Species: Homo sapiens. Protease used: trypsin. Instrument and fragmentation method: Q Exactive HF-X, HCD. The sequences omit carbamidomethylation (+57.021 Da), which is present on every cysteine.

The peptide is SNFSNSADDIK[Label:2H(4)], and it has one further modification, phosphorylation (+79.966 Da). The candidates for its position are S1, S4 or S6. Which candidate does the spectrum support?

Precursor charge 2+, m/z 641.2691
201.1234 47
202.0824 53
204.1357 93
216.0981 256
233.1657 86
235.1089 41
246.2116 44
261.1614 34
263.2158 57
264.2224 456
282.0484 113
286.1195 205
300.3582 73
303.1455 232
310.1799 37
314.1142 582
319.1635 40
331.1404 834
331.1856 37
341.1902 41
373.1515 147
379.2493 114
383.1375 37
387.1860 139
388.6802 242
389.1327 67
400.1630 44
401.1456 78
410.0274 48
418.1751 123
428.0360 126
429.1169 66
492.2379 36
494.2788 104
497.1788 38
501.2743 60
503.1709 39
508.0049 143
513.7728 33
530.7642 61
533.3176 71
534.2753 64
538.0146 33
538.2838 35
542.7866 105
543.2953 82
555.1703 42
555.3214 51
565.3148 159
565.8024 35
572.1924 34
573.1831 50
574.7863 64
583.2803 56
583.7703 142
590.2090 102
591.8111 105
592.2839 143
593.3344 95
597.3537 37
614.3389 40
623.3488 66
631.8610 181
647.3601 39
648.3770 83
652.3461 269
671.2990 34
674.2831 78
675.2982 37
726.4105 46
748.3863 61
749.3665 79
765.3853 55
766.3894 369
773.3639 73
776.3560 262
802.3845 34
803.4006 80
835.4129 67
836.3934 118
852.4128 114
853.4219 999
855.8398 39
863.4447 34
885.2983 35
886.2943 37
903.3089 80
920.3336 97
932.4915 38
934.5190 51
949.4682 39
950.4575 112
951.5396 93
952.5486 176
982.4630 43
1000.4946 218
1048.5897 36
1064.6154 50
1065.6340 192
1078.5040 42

b2 at 282.0484, y8 at 853.4219 and y9 at 1000.4946: consistent with S1, not with S4. Localization to S1 is in line with y6 at 652.3461, y7 at 766.3894 and y8 at 853.4219; localization to S6 is not. Result: site S1, S[Phospho]NFSNSADDIK[Label:2H(4)].

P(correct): 99%
Fragment assignments: y2-H2O 246.21 | y2 264.22 | b2 282.05 | b3-H3PO4 331.14 | y3 379.25 | int(SADD) 389.13 | b4-H3PO4 418.18 | b3 429.12 | y9-NH3++ 492.24 | y4 494.28 | y5 565.31 | prec-H3PO4++ 592.28 | y6 652.35 | y7-NH3 749.37 | y7 766.39 | y8-H2O 835.41 | y8-NH3 836.39 | y8 853.42 | b9-H3PO4 920.33 | y9 1000.49